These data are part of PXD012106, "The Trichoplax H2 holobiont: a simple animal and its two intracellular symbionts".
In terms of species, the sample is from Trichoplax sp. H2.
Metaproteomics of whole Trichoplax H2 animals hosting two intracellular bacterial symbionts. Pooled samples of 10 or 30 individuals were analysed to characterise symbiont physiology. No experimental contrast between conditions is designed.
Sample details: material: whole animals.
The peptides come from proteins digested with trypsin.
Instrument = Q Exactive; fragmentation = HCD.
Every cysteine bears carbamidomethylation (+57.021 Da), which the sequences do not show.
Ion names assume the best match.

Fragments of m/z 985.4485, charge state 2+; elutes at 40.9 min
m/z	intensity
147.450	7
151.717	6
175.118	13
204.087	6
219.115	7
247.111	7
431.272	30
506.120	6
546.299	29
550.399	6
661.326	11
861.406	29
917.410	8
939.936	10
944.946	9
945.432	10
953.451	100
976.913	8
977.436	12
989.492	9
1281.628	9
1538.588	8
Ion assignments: 175.12 y1, 431.27 y3, 546.30 y4, 661.33 y5, 861.41 y7, 989.49 y8, 247.11 b2, 219.12 a2, 953.45 prec-CH4SO++
Possible peptides:
1) M(ox)VNEAEQYKAEDDKQR - fairly confident
Elemental formula: C80H128N24O32S
Calculated mass: 1968.8847 Da
Explained intensity: 69%
Protein: Heat shock cognate protein 70 (TRIADDRAFT_38294, B3S8M5)
Residues whose order the peaks leave open: M1-V2, N3-Y8, A10-E11, K14-Q15